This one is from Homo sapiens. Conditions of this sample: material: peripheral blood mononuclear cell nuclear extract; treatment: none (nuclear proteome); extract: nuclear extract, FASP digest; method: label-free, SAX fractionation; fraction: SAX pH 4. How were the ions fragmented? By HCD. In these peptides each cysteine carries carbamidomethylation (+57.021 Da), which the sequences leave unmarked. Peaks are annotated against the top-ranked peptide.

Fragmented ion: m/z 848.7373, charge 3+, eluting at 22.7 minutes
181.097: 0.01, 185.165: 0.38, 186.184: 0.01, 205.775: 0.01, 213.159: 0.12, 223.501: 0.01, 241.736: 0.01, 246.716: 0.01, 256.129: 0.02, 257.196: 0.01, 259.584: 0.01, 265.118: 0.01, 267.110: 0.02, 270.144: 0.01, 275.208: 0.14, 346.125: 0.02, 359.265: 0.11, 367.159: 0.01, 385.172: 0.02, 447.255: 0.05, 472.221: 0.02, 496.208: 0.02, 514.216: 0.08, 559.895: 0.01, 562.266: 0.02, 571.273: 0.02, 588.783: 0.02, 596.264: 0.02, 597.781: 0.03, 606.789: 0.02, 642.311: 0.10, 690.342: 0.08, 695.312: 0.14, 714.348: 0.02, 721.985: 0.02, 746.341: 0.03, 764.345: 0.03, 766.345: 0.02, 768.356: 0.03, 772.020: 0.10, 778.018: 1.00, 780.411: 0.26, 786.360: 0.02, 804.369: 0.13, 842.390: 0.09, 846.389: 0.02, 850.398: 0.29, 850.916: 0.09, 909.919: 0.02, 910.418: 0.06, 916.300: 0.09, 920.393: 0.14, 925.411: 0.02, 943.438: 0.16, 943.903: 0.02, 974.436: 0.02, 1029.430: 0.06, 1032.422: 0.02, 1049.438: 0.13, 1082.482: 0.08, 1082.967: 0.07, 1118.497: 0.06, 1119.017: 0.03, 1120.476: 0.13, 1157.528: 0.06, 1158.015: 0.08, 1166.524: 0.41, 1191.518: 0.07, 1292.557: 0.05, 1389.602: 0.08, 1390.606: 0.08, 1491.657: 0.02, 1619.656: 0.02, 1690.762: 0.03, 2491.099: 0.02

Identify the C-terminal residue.
It is lysine (K).

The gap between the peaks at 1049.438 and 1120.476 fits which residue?
Observed difference: 71.038. Matching residue: alanine (A). Residue mass: 71.037.

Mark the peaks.
275.208 y2; 447.255 y4; 690.342 y6; 920.393 y8; 1049.438 y9; 1120.476 y10; 1191.518 y11; 596.264 y11 2+; 1292.557 y12; 1389.602 y13; 695.312 y13 2+; 909.919 y17 2+; 974.436 y18 2+; 1082.482 y20 2+; 1166.524 y22 2+; 778.018 y22 3+; 213.159 b2; 257.196 y2-H2O; 1032.422 y9-NH3; 1157.528 y22-H2O 2+; 1158.015 y22-NH3 2+; 185.165 a2; 256.129 int. PAS; 270.144 int. PTA; 346.125 int. SEE; 385.172 int. PASE; 514.216 int. PASEE; 642.311 int. PASEEK; 1390.606 y13 M+1

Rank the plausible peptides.
VIPASEEKAETPTAAEDDNEGDKK
Est. probability: 0.99